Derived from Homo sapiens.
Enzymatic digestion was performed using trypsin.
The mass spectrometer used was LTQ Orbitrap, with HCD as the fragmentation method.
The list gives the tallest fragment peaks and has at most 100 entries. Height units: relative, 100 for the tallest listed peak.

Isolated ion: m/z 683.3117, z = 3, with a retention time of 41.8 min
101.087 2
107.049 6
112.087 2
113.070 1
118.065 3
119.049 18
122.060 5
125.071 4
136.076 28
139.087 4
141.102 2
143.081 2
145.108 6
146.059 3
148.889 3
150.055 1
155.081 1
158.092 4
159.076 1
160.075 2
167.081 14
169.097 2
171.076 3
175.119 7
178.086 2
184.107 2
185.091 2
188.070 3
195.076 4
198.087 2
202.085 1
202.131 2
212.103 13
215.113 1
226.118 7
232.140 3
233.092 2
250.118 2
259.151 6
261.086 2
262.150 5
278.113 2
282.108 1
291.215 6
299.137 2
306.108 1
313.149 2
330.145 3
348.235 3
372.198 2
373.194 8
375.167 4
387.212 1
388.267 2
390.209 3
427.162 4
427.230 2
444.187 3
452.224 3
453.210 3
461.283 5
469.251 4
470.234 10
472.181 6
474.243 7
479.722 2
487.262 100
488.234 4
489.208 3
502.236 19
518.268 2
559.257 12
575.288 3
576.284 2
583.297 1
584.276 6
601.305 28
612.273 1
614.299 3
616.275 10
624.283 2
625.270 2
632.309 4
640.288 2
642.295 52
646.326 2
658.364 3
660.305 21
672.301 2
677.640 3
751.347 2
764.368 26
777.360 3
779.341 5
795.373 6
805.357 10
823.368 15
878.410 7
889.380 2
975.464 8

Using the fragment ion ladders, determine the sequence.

The precursor ion at m/z 683.3117 carries charge 3+, so its neutral mass is 2046.913 Da.

y series read C-terminus first; origin at water plus a proton (19.018):
y1 175.119: +156.101 = R
y2 262.150: +87.031 = S
y3 390.209: +128.059 = Q
y4 487.262: +97.053 = P
y5 601.305: +114.043 = N
y6 764.368: +163.063 = Y
y7 878.410: +114.042 = N
y8 975.464: +97.054 = P
Beyond the last y ion, up to the whole peptide (MH+): 1072.46 = a gap (residues unknown)

Start at 1.007 (a proton) and follow the b series from the N-terminus:
b1 259.151: +258.144 = N with the terminal +144.10
b2 373.194: +114.043 = N
b3 502.236: +129.042 = E
b4 559.257: +57.021 = G
b5 660.305: +101.048 = T
b6 823.368: +163.063 = Y

Given the precursor mass, the b ion at 823.368 and the y ion at 975.464 break bonds that are 250.10 apart: possibly S + Y (order not shown)

Putting the steps together: (+144.10)-NNEGTY[gap 250.10]PNYNPQSR. This is not a full sequence.

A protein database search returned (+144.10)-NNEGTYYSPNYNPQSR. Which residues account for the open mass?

250.10 Da is YS, whose residues add up to 250.095.
Total: 2046.915 Da calculated, 2046.913 Da from the precursor.

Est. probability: 0.99
Annotated peaks:
| m/z | ion |
|---|---|
| 112.087 | imm(R-NH3) |
| 136.076 | imm(Y) |
| 145.108 | cleaved tag |
| 158.092 | y1-NH3 |
| 159.076 | internal GT |
| 167.081 | internal SP-H2O |
| 175.119 | y1 |
| 184.107 | internal PN-CO |
| 185.091 | internal SP |
| 212.103 | internal PN |
| 226.118 | internal PQ |
| 250.118 | internal NY-CO |
| 259.151 | b1 |
| 262.150 | y2 |
| 278.113 | internal NY |
| 299.137 | internal SPN |
| 313.149 | internal PQS |
| 372.198 | y3-H2O |
| 373.194 | b2 |
| 375.167 | internal PNY |
| 390.209 | y3 |
| 469.251 | y4-H2O |
| 470.234 | y4-NH3 |
| 474.243 | a3 |
| 479.722 | y8-NH3++ |
| 487.262 | y4 |
| 488.234 | y8++ |
| 489.208 | internal PNYN |
| 502.236 | b3 |
| 559.257 | b4 |
| 583.297 | y5-H2O |
| 584.276 | y5-NH3 |
| 601.305 | y5 |
| 632.309 | a5 |
| 642.295 | b5-H2O |
| 660.305 | b5 |
| 677.640 | prec-NH3+++ |
| 764.368 | y6 |
| 795.373 | a6 |
| 805.357 | b6-H2O |
| 823.368 | b6 |
| 878.410 | y7 |
| 975.464 | y8 |